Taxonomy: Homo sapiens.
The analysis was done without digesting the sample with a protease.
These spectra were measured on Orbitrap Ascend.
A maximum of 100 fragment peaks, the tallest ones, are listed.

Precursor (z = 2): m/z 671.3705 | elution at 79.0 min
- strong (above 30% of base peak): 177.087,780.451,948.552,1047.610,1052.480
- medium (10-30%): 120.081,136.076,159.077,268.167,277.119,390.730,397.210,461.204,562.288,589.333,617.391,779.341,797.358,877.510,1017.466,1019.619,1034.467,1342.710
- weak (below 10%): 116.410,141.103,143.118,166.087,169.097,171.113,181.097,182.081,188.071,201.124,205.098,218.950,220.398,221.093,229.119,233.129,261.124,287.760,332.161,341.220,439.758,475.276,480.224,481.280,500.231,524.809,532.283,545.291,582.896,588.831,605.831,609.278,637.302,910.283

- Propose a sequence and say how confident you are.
  LPRHIYPAVEF (99%)

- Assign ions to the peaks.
  948.552 -> b8, 780.451 -> b6, 1047.610 -> b9, 277.119 -> y2-H2O, 120.081 -> imm. F, 136.076 -> imm. Y, 877.510 -> b7, 617.391 -> b5, 1019.619 -> a9, 562.288 -> y5, 268.167 -> internal PAV, 390.730 -> b6^2+, 397.210 -> internal PAVE, 229.119 -> internal VE, 588.831 -> b10^2+, 201.124 -> internal VE-CO, 261.124 -> internal YP, 166.087 -> y1, 233.129 -> internal YP-CO, 169.097 -> internal PA, 171.113 -> internal AV, 141.103 -> internal PA-CO, 332.161 -> internal YPA, 143.118 -> internal AV-CO

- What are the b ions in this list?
  b5, b6, b7, b8, b9 and b10.

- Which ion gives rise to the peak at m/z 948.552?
  The identity of the m/z 948.552 peak is b8: the first 8 residues (LPRHIYPA), charge 1+.